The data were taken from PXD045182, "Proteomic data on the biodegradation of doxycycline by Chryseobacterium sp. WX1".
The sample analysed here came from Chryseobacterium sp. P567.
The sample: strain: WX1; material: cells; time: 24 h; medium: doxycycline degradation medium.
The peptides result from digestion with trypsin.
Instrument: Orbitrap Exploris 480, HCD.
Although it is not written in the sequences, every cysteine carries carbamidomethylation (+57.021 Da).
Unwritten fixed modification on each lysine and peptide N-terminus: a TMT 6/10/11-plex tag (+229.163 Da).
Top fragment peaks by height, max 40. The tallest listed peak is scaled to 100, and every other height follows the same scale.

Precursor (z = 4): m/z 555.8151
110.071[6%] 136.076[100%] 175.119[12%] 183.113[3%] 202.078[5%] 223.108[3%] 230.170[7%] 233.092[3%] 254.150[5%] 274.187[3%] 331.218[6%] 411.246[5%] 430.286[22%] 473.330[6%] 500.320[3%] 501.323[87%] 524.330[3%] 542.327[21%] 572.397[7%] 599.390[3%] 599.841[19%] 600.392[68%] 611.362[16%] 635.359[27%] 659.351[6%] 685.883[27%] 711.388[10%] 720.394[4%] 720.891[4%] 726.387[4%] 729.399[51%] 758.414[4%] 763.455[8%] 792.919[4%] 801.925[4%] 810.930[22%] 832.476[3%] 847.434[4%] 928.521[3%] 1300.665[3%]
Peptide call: TVAVYSTADKDSLHVR, very strong
Modifications: only the fixed ones | Precursor error: -0.1 ppm | Share of listed intensity explained: 90%
Peak labels:
- 110.071: imm(H)
- 136.076: imm(Y)
- 175.119: y1
- 230.170: intact tag
- 274.187: y2
- 331.218: b1
- 411.246: y3
- 430.286: b2
- 473.330: a3
- 501.323: b3
- 524.330: y4
- 542.327: y7++
- 572.397: a4
- 599.841: y8++
- 600.392: b4
- 611.362: y5
- 635.359: y9++
- 685.883: y10++
- 720.394: y11-H2O++
- 720.891: y11-NH3++
- 726.387: y6
- 729.399: y11++
- 763.455: b5
- 801.925: y12-H2O++
- 810.930: y12++
- 832.476: b6-H2O